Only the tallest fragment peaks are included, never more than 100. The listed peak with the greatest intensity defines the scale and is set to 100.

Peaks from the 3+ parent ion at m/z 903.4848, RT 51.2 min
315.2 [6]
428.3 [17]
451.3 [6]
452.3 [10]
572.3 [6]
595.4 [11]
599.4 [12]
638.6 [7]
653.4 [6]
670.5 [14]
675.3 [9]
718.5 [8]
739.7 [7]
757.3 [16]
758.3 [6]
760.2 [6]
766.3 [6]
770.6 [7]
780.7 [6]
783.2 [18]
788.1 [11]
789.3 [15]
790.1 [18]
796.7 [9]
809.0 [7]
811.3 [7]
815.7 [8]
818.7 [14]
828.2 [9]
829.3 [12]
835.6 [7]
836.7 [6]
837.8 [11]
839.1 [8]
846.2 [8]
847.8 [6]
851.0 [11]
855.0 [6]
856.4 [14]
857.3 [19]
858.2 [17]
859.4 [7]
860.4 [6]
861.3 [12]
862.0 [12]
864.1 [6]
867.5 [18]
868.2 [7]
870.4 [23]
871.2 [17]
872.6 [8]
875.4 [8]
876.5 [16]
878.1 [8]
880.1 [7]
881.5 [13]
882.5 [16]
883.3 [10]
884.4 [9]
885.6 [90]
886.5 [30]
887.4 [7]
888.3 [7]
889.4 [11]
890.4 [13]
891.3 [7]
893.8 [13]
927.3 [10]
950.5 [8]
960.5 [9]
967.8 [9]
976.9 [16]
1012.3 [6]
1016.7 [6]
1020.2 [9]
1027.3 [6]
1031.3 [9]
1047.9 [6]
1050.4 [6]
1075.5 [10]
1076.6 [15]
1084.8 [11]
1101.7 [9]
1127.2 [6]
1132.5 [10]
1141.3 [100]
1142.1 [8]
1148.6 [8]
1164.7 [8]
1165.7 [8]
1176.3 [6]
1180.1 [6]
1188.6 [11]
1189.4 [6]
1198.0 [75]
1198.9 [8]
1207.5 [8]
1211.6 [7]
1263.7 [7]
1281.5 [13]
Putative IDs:
* EQ(+0.98)ALSTLQLEHTSTQALVSELLPAK 0.30
* EQALSTLQ(+0.98)LEHTSTQALVSELLPAK 0.25
* EQALSTLQLEHTSTQ(+0.98)ALVSELLPAK 0.15
The site of the modification is ambiguous.
Interpreted peaks, assuming the first: 315.2: y3+ | 428.3: y4+ | 653.4: y6-NH3+ | 670.5: y6+ | 757.3: y7+ | 758.3: y7+ isotope | 856.4: y8+ | 870.4: b16++ | 872.6: b8+ | 927.3: b17++ | 976.9: b18++ | 1020.2: b19++ | 1075.5: b20-H2O++ | 1084.8: b20++ | 1141.3: b21++ | 1198.0: b22++

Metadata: Organism: Homo sapiens. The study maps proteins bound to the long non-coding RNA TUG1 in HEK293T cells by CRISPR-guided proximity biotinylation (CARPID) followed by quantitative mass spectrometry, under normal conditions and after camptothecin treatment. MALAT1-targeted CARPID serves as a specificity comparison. The proteins underwent trypsin digestion. Fragment m/z values are accurate only to about 0.5.